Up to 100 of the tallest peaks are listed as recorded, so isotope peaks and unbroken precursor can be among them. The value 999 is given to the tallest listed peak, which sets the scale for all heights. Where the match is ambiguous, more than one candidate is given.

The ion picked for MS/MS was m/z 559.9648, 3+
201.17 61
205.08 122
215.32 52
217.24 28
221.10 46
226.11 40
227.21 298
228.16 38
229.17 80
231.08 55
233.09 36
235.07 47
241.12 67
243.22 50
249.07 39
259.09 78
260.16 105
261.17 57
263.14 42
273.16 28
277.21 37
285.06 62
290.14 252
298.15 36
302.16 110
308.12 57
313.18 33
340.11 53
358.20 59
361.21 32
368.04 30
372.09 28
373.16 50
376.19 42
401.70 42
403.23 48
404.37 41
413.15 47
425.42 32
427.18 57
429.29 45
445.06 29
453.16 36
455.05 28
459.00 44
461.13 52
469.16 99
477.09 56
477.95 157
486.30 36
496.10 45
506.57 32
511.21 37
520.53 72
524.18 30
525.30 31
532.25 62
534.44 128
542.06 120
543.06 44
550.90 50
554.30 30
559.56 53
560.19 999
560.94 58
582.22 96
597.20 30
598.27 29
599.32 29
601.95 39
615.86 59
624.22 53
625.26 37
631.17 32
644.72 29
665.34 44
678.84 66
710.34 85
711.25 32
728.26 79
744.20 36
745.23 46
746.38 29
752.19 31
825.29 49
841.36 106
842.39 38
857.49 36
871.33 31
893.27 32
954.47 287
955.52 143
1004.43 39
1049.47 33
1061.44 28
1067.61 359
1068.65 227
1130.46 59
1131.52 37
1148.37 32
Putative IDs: {"IIMKPLEELYGSVEG": "99%"}
Modifications: none; Chemical formula: C76H124N16O24S; Precursor mass error: +1.8 ppm; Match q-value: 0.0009; From protein: UPF0342 protein YheA (yheA, O07542); Precursor neutral mass: 1676.873 Da; Stretches of unproven order: P5-E8, S12-V13, E14-G15
Annotated peaks: y2 +EG at 205.08 | b2 +II at 227.21 | b3 +M at 358.20 | b4 +K at 486.30 | b8 at 954.47 | b8 2+ at 477.95 | b9 +L at 1067.61 | b9 2+ at 534.44 | b10 2+ +Y at 615.86 | b11 2+ +G at 644.72 | b8 iso1 at 955.52 | b9 iso1 at 1068.65

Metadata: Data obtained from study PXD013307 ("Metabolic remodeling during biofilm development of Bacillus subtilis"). The sample derives from Bacillus subtilis subsp. subtilis NCIB 3610 = ATCC 6051 = DSM 10. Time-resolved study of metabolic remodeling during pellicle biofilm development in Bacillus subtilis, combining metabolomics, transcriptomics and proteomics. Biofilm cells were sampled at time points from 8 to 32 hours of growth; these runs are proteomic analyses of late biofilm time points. Conditions of this sample: strain: NCIB 3610; material: pellicle biofilm cells; time: 28 h. Cleaved with trypsin. Fragmentation | HCD. Fragment tolerance: 0.5 m/z.